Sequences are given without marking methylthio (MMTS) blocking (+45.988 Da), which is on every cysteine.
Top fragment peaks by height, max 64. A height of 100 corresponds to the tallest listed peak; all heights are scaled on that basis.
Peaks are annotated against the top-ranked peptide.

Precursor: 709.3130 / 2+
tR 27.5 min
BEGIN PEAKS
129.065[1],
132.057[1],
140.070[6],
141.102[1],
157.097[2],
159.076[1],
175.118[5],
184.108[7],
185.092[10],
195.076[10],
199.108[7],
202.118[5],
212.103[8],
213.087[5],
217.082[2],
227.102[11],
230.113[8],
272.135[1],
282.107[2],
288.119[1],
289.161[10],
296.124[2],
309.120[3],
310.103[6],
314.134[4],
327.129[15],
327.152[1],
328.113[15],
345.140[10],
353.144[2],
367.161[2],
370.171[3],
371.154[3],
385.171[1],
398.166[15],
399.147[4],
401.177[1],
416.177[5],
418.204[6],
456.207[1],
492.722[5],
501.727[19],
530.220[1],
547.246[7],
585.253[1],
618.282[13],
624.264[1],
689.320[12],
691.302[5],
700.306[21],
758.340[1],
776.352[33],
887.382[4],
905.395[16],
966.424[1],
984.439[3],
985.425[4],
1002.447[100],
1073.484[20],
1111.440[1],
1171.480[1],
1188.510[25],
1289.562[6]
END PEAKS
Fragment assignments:
  175.118 y1 +R
  289.161 y2 +N
  418.204 y3 +E
  547.246 y4 +E
  618.282 y5 +A
  689.320 y6 +A
  776.352 y7 +S
  905.395 y8 +E
  1002.447 y9 +P
  501.727 y9²⁺
  1073.484 y10 +A
  1188.510 y11 +D
  1289.562 y12 +T
  230.113 b2 +QT
  345.140 b3 +D
  416.177 b4 +A
  272.135 y2-NH3
  401.177 y3-NH3
  530.220 y4-NH3
  758.340 y7-H2O
  887.382 y8-H2O
  984.439 y9-H2O
  985.425 y9-NH3
  492.722 y9-H2O²⁺
  1171.480 y11-NH3
  212.103 b2-H2O
  213.087 b2-NH3
  327.129 b3-H2O
  328.113 b3-NH3
  398.166 b4-H2O
  399.147 b4-NH3
  624.264 b6-H2O
  202.118 a2
  700.306 precursor-H2O²⁺
  159.076 SA internal
  199.108 PE-CO internal
  217.082 TD internal
  227.102 PE internal
  288.119 TDA internal
  296.124 PES-H2O internal
  314.134 PES internal
  385.171 TDAP internal
  456.207 PESAA internal
  585.253 PESAAE internal
Best match: QTDAPESAAEENR (99%)
Mods: none
Monoisotopic mass: 1416.6117 Da
Error: -0.2 ppm
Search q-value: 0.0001
Neutral mass: 1416.611 Da
Residues whose order the peaks leave open: none

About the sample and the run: The specimen is from Marchantia polymorpha. Cleavage enzyme: trypsin. The peptide ions were fragmented by HCD; the mass spectrometer was Orbitrap Exploris 480.